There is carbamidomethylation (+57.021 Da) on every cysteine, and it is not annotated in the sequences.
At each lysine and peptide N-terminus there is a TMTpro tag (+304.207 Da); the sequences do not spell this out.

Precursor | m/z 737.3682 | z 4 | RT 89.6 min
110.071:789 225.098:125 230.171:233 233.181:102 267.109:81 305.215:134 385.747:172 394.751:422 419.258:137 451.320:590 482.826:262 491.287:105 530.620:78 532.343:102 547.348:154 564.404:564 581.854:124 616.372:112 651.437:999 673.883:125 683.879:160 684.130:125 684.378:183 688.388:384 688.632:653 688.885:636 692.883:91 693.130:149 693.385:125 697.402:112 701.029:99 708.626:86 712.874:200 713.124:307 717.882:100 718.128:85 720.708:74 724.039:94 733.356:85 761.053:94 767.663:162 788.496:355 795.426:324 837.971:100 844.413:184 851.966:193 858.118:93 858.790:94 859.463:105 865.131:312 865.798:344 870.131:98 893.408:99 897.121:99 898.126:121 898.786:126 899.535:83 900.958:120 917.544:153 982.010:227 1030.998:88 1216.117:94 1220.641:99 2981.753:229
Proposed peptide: NLKES[Phospho]S[Phospho]DENLMEHSLK
Match confidence: confident, 99%
Modified residues: phosphorylation on S5 and phosphorylation on S6; Chemical formula: C101[13C]21H205N25[15N]6O45P2S; Calculated mass: 2945.4428 Da; Precursor error: +0.3 ppm; Matched intensity: 47%; From protein: Bone morphogenetic protein receptor type-2 (Bmpr2, O35607); Position in protein: 676-691; Taxon: Mus musculus; Precursor neutral mass: 2945.444 Da
Identified fragments: immonium H (110.071), int(HS) (225.098), int(EH) (267.109), intact tag (305.215), y4-H2O++ (385.747), y4++ (394.751), b1 (419.258), y1 (451.320), b3++ (482.826), b2 (532.343), b4++ (547.348), y2 (564.404), b5-H3PO4++ (581.854), y3 (651.437), precursor-H3PO4++++ (712.874), precursor-H3PO4++++ M+1 (713.124), y4 (788.496), b9-H3PO4++ (844.413), b9++ (893.408), y5-H2O (899.535), b10-H3PO4++ (900.958), y5 (917.544), b12-H3PO4++ (1030.998)

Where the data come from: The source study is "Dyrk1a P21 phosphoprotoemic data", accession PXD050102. The sample under study is from Mus musculus. The study characterises knock-in mice carrying a human autism-linked Dyrk1a frameshift mutation (I48K) and tests whether early chronic lithium treatment rescues their phenotypes. Whole-brain phospho-proteomes were compared between wild-type and mutant mice, vehicle- or lithium-treated, at postnatal day 21. Only two fraction runs are deposited, so each run likely holds several conditions. Recorded for this sample: material: whole brain; time: postnatal day 21; extract: phosphopeptide immunoaffinity enrichment. The proteins underwent trypsin digestion. Recorded with HCD fragmentation (instrument: Orbitrap Fusion).